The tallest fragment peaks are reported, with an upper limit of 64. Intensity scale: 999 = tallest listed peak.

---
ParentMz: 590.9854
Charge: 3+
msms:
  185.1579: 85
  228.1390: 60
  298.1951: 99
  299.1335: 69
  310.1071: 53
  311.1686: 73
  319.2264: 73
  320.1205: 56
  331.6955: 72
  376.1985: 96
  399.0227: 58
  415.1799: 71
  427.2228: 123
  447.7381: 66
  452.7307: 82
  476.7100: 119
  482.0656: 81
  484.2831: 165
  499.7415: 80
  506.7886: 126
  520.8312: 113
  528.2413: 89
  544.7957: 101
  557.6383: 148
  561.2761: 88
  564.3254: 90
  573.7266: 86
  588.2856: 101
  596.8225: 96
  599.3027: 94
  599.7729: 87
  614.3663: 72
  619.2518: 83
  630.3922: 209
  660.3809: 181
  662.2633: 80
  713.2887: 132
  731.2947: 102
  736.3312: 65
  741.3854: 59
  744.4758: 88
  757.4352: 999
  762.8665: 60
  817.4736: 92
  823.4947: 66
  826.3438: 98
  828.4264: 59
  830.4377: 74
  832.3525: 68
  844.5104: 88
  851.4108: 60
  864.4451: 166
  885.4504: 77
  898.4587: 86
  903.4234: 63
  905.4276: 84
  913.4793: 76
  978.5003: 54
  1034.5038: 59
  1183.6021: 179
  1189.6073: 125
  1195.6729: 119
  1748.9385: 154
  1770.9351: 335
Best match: TPSNEMAPVTIDLVKR
Est. probability: 0.60
Could also be: anything else - 0.40
Measured neutral mass: 1769.934 Da
Labelled peaks: 520.8312 is y9^2+ | 630.3922 is y5 | 713.2887 is b7-H2O | 731.2947 is b7 | 844.5104 is y7 | 1770.9351 is prec

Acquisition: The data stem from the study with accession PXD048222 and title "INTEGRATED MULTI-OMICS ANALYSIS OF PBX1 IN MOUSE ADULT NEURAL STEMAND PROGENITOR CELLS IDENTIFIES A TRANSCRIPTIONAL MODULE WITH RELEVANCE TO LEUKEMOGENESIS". Origin (species): Mus musculus. Digestion enzyme: trypsin. Data were collected on timsTOF Pro 2. Where isotope peaks gave a fragment's charge, it was converted to its singly charged m/z.